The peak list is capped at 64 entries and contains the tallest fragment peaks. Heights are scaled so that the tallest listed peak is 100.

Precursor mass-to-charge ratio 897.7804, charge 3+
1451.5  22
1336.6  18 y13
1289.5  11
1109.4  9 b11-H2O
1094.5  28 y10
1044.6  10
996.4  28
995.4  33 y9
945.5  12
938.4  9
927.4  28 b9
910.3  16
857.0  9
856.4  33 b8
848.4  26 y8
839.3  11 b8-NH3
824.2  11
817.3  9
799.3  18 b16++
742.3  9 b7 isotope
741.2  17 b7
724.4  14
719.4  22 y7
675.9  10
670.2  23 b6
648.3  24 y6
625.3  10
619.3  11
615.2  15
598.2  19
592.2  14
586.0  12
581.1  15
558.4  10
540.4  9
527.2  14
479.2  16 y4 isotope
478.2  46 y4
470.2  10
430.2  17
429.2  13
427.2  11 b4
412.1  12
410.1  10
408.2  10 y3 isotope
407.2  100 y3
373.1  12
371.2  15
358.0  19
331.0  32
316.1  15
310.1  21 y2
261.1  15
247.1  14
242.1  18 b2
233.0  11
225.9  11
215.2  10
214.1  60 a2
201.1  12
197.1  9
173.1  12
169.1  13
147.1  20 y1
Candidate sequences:
1. (cam)-AIANNEADAISLDGGQVFEAGLAPYK, 60%
2. none of these, 40%
Neutral mass: 2690.319 Da

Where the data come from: The protease used was trypsin. Fragmentation by HCD. Fragment tolerance: 0.5 m/z.